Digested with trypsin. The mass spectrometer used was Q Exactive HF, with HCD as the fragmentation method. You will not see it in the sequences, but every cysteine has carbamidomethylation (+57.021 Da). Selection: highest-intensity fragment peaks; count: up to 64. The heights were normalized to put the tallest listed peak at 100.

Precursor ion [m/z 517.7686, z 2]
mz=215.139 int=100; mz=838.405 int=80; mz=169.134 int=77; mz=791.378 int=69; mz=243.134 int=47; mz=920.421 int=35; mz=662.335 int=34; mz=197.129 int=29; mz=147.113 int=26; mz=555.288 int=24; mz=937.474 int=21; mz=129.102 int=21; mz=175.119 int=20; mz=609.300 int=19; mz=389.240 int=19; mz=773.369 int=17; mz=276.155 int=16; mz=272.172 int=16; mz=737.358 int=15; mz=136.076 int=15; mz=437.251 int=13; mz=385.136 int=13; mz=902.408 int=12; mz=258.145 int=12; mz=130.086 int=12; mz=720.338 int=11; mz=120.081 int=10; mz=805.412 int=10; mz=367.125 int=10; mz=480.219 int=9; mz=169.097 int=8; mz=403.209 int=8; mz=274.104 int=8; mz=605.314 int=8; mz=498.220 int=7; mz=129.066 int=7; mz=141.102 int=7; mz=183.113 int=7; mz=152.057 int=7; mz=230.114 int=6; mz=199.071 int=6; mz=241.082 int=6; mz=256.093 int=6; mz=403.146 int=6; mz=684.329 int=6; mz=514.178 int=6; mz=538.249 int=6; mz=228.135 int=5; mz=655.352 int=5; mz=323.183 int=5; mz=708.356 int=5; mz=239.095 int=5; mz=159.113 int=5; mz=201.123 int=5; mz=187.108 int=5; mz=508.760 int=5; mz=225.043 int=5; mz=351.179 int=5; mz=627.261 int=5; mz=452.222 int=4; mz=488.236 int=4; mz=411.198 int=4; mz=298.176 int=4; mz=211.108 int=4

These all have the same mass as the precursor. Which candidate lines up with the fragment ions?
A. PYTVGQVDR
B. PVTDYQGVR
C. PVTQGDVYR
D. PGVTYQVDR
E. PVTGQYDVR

C

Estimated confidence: near certain
Assigned peaks:
  175.119 y(1)+
  437.251 y(3)+
  609.300 y(5)+
  737.358 y(6)+
  838.405 y(7)+
  937.474 y(8)+
  197.129 b(2)+
  298.176 b(3)+
  720.338 y(6)-NH3+
  411.198 y(7)-NH3++
  169.134 a(2)+
  508.760 precursor-H2O++
  136.076 imm. Y